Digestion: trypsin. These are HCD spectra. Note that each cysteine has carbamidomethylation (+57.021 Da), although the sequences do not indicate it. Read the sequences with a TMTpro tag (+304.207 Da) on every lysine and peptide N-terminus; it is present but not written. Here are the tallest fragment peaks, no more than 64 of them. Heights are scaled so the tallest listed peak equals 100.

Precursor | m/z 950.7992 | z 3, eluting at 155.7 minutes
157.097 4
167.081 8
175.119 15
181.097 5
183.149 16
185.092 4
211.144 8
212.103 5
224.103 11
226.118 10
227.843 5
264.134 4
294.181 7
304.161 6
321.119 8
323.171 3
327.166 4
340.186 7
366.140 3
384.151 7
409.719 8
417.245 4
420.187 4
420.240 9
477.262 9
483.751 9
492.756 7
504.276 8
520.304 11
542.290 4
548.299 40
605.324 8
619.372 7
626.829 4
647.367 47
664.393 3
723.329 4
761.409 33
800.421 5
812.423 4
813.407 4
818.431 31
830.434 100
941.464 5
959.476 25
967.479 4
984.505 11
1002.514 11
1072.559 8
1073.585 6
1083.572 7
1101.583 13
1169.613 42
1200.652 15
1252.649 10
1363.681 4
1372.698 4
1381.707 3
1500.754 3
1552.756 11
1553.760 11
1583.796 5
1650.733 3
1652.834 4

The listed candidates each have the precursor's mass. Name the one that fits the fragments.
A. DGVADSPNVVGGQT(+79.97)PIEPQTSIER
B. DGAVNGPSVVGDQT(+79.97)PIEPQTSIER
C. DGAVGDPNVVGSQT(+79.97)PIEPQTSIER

B, sequence DGAVNGPSVVGDQT(+79.97)PIEPQTSIER. Looking at matched b and y ions, we get 14 for A, 21 for B and 15 for C.

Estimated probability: 99%
What each peak is: 157.097 -> internal VG | 167.081 -> internal PS-H2O | 175.119 -> y1 | 183.149 -> internal PI-CO | 185.092 -> internal PS | 211.144 -> internal PI | 226.118 -> internal PQ | 304.161 -> y2 | 327.166 -> internal PQT | 340.186 -> internal PIE | 417.245 -> y3 | 420.240 -> b1 | 477.262 -> b2 | 504.276 -> y4 | 520.304 -> a3 | 548.299 -> b3 | 605.324 -> y5 | 619.372 -> a4 | 626.829 -> y11-H3PO4++ | 647.367 -> b4 | 761.409 -> b5 | 800.421 -> b6-H2O | 812.423 -> y7-H2O | 813.407 -> y7-NH3 | 818.431 -> b6 | 830.434 -> y7 | 941.464 -> y8-H2O | 959.476 -> y8 | 984.505 -> b8-H2O | 1002.514 -> b8 | 1072.559 -> y9 | 1073.585 -> a9 | 1083.572 -> b9-H2O | 1101.583 -> b9 | 1169.613 -> y10 | 1200.652 -> b10 | 1252.649 -> y11-H3PO4 | 1372.698 -> b12 | 1500.754 -> b13 | 1552.756 -> y14-H3PO4 | 1553.760 -> y14-H3PO4 isotope | 1583.796 -> b14-H3PO4 | 1650.733 -> y14